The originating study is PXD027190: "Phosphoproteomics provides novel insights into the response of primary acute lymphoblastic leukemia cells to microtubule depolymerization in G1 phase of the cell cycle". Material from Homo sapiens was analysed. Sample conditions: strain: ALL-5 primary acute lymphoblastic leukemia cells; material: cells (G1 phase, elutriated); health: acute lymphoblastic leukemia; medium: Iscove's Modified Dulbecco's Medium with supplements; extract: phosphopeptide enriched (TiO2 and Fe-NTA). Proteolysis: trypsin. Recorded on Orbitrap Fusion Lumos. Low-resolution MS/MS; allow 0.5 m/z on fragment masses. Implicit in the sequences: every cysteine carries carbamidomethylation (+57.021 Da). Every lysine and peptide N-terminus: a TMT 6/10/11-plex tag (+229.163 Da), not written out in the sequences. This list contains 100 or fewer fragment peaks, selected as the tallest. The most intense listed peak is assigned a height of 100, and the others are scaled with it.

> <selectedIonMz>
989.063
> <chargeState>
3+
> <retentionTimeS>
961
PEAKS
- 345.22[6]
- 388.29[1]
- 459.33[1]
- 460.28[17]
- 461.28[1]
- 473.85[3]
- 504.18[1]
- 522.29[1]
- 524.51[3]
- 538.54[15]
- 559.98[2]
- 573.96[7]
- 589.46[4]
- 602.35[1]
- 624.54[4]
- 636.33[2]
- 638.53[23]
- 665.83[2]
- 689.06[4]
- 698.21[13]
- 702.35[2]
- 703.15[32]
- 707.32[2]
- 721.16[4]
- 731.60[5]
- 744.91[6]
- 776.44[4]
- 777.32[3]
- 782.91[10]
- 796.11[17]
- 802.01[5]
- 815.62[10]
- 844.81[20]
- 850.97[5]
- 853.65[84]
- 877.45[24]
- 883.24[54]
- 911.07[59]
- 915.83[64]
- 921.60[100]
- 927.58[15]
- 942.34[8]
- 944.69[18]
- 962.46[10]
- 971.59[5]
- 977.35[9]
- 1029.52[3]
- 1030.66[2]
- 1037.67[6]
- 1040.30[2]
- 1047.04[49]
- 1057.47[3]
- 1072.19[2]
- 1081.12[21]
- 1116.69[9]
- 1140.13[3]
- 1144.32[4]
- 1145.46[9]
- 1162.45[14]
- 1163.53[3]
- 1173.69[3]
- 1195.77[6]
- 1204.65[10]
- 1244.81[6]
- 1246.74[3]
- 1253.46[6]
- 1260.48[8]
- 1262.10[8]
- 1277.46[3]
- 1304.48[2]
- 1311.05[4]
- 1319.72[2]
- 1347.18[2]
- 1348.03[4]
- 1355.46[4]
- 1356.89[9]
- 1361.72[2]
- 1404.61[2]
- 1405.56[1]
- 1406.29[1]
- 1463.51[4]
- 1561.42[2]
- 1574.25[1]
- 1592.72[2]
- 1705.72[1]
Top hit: DDEKEAEEGEDDRDS[Phospho]ANGEDDS, favoured; else DDEKEAEEGEDDRDSANGEDDS[Phospho], outside chance
Precursor neutral mass: 2964.167 Da
Matched peaks (top candidate):
m/z 921.60: b(21)-H3PO4+++
m/z 853.65: b(11)++
m/z 915.83: b(20)+++
m/z 911.07: b(12)++
m/z 883.24: b(20)-H3PO4+++
m/z 703.15: b(8)++
m/z 877.45: b(19)+++
m/z 638.53: b(7)++
m/z 1081.12: b(15)-H3PO4++
m/z 796.11: b(10)++
m/z 460.28: b(2)
m/z 538.54: b(5)++
m/z 1162.45: y(11)-H3PO4
m/z 698.21: b(14)+++
m/z 782.91: b(17)-H3PO4+++
m/z 1204.65: y(20)-H3PO4++
m/z 815.62: b(17)+++
m/z 1116.69: b(16)-H3PO4++
m/z 1145.46: y(10)
m/z 1260.48: y(11)
m/z 1262.10: y(21)-H3PO4++
m/z 573.96: b(6)++
m/z 345.22: b(1)
m/z 1253.46: y(20)++
m/z 731.60: b(9)++
m/z 1311.05: y(21)++
m/z 721.16: b(15)-H3PO4+++
m/z 1463.51: y(14)-H3PO4
m/z 776.44: y(8)-H3PO4
m/z 589.46: b(3)
m/z 1140.13: y(19)-H3PO4++
m/z 1163.53: y(11)-H3PO4 iso1
m/z 1173.69: b(17)-H3PO4++
m/z 1057.47: b(5)-H2O
m/z 1277.46: y(12)-H3PO4
m/z 473.85: b(4)++
m/z 524.51: y(10)-H3PO4++
m/z 1561.42: y(14)
m/z 707.32: y(7)
m/z 461.28: b(2) iso1
m/z 1705.72: b(11)